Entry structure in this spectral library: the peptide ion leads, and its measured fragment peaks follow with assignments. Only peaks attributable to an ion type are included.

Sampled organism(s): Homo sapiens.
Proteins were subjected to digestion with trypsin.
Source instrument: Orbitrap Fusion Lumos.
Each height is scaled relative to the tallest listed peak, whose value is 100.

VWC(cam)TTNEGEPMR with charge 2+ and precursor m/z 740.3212
159.091	23	imm W
175.118	23	y1
258.158	35	a2
286.154	49	b2
403.213	40	y3
589.273	35	y5
832.365	20	y7
933.410	38	y8
1034.451	91	y9
1194.485	100	y10
Probability correct: 0.99

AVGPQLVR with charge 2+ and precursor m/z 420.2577
101.070	5	imm Q
127.086	11	internal GP-CO
143.117	61	a2
155.081	7	internal GP
171.112	13	b2
175.118	14	y1
226.118	3	internal PQ
228.134	3	b3
274.187	6	y2
283.139	3	internal GPQ
298.183	3	y5-NH3++
306.695	23	y5++
326.692	3	y6-NH3++
335.205	8	y6++
339.200	1	internal PQL
387.271	18	y3
396.223	3	internal GPQL
497.323	2	y4-H2O
498.304	8	y4-NH3
515.330	24	y4
595.361	1	y5-NH3
612.383	17	y5
652.379	5	y6-NH3
669.404	100	y6
768.479	2	y7
Probability correct: 0.99

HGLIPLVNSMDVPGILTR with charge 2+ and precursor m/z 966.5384
167.092	2	a2
175.118	4	y1
183.148	3	internal IP-CO
195.087	30	b2
211.144	4	internal IP
280.176	3	a3
290.160	22	b3-H2O
308.171	60	b3
310.209	2	internal PLV
393.261	20	a4
421.255	49	b4
518.304	3	b5
639.385	4	y6-NH3
656.410	12	y6
730.460	3	b7
755.476	29	y7
870.497	2	y8
958.019	4	p-NH3++
1001.541	4	y9
1088.571	7	y10
1202.616	12	y11
1301.683	9	y12
1414.760	5	y13
1494.801	4	y14-NH3
1511.823	100	y14
1624.904	10	y15
Probability correct: 0.99